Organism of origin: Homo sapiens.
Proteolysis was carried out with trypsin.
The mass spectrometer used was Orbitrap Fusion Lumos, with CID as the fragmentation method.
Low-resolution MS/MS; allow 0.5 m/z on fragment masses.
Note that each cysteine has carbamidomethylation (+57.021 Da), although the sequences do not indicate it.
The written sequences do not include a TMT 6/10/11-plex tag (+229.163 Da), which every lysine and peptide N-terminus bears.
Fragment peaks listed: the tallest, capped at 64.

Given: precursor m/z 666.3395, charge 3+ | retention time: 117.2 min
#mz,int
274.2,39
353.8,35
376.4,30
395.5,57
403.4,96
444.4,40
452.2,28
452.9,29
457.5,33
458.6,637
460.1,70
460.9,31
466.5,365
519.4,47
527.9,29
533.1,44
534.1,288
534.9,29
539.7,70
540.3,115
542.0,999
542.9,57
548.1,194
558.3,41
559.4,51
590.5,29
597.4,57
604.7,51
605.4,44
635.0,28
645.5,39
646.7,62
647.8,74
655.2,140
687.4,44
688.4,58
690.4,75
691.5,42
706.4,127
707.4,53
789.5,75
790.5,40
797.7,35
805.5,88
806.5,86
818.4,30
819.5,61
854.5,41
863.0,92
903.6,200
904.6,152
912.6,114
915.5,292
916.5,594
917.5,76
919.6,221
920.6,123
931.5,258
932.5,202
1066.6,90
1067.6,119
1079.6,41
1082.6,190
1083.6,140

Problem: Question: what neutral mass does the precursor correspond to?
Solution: 1995.997 Da, from (m/z − 1.00728) × 3.

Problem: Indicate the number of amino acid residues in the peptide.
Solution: Residues: 15.

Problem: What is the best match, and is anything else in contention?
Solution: SM[+15.9949]LEVNYPMENGIVR
Certainty: high, 98%

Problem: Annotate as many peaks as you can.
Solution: 274.2: y2, 444.4: y4, 558.3: y5, 687.4: y6, 818.4: y7, 915.5: y8, 458.6: y8++, 706.4: b4, 805.5: b5, 403.4: b5++, 919.6: b6, 1082.6: b7, 542.0: b7++, 590.5: b8++, 559.4: b3-H2O, 688.4: b4-H2O, 540.3: y9++ or y5-H2O, 707.4: b4 isotope, 920.6: b6 isotope, 1083.6: b7 isotope

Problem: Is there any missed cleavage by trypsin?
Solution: No site was missed.